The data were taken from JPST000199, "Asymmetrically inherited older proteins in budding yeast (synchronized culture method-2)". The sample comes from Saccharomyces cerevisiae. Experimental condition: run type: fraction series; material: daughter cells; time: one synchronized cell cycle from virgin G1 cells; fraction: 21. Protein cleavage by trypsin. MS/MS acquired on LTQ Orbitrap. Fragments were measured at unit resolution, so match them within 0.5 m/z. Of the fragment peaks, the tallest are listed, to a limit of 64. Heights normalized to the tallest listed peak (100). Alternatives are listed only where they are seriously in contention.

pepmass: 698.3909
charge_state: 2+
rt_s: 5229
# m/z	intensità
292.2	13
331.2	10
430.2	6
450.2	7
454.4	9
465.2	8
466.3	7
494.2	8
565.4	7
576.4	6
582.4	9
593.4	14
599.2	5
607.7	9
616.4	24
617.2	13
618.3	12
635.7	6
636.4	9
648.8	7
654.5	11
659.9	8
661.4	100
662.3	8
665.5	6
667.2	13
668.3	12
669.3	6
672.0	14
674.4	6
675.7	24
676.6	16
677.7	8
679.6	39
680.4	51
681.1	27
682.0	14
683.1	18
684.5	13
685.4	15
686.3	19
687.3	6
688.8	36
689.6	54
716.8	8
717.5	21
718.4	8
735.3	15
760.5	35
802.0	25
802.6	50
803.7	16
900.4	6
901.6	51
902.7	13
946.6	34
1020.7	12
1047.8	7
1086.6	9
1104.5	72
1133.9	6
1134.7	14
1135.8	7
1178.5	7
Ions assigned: 661.4 [y6+]; 760.5 [y7+ +V]; 946.6 [y8+ +W]; 1047.8 [y9+ +T]; 1104.5 [y10+ +G]; 292.2 [b2+ +YQ]; 450.2 [b4+ +GT]; 636.4 [b5+ +W]; 735.3 [b6+ +V]; 1086.6 [y10-H2O+]; 331.2 [b3-H2O+ or y6++]; 689.6 [precursor-H2O++]; 662.3 [y6+ isotope]
Putative peptide: YQGTWVPLNIAK[+6.0201] [secure]
PTMs: a heavy SILAC label on K12 | Calculated monoisotopic mass: 1394.7654 Da | Error: +1.3 ppm | Matched intensity: 33% | Backbone bonds with an ion: 5 of 11 | Species: Saccharomyces cerevisiae | Observed mass: 1394.767 Da | Residues the ladder does not order: Y1-Q2, P7-K12